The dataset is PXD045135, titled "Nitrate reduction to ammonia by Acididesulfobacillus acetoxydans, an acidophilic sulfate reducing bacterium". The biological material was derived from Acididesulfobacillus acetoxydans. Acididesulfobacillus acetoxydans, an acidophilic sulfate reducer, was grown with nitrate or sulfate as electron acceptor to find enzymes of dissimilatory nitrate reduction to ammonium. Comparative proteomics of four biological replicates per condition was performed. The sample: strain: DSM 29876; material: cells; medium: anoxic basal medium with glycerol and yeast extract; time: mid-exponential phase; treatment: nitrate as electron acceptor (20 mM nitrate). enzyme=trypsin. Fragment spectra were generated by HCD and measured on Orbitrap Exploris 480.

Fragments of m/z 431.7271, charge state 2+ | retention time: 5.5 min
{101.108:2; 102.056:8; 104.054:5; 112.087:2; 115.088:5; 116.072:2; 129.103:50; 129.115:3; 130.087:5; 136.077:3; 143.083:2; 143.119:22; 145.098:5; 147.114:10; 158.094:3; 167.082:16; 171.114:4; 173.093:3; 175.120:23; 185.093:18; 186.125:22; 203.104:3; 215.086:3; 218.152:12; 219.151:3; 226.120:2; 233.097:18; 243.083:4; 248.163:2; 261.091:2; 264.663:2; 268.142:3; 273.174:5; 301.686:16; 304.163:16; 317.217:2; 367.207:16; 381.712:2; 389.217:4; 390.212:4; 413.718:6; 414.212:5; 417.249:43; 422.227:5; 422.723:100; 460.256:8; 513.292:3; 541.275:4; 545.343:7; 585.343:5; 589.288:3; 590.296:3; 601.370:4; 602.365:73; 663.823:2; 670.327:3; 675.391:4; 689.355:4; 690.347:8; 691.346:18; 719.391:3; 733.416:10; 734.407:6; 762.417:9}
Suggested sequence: EMGKLER
Reliability: 99%
Modifications: none
Bonds covered: 6 of 6
Source protein: Small ribosomal subunit protein uS2 (rpsB, A0A8S0Y3Y4)
Protein positions: 140-146
Organism: Acididesulfobacillus acetoxydans
Residues whose order the peaks leave open: none
Identified fragments: [(422.723, "parent-H2O^2"), (602.365, "y5"), (417.249, "y3"), (175.120, "y1"), (186.125, "internal-GK"), (233.097, "a2"), (367.207, "y6^2"), (301.686, "y5^2"), (304.163, "y2"), (102.056, "a1"), (545.343, "y4"), (104.054, "immonium M"), (273.174, "y4^2"), (585.343, "y5-NH3"), (243.083, "b2-H2O"), (158.094, "y1-NH3"), (670.327, "b6-H2O"), (129.115, "immonium R"), (101.108, "immonium K"), (264.663, "y4-NH3^2"), (261.091, "b2"), (112.087, "immonium R-NH3")]